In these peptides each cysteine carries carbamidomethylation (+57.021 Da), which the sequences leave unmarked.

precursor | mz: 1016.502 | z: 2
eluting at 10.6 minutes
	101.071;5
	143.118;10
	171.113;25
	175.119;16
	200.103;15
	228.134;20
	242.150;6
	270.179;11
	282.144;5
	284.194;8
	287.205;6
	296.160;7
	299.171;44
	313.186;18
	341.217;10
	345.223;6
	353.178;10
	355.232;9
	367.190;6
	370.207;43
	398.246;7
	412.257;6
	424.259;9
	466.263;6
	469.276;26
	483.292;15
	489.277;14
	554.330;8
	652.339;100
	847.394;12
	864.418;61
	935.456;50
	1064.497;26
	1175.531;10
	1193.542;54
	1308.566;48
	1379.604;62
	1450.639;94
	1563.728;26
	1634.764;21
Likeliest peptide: VAVQAIAADEEAPDYGSGIR, confident, 99%
Formula: C87H138N24O32
Backbone bonds with an ion: 15 of 19
Order not fixed by the main ion series: V1-A2, P13-D14, G16-S17, G18-I19
Fragment annotation: 101.071 = imm Q, 143.118 = a2, 171.113 = b2, 175.119 = y1, 200.103 = internal-QA, 228.134 = internal-VQ, 270.179 = b3, 299.171 = internal-AVQ, 313.186 = internal-QAI, 345.223 = y3, 370.207 = internal-AVQA, 412.257 = internal-VQAI, 469.276 = b5, 489.277 = y5, 652.339 = y6, 847.394 = y8-NH3, 864.418 = y8, 935.456 = y9, 1064.497 = y10, 1175.531 = y11-H2O, 1193.542 = y11, 1308.566 = y12, 1379.604 = y13, 1450.639 = y14, 1563.728 = y15, 1634.764 = y16

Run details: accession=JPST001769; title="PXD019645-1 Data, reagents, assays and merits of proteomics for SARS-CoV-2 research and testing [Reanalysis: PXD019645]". The protease used was trypsin. Measurements were performed with Orbitrap Fusion Lumos as the instrument.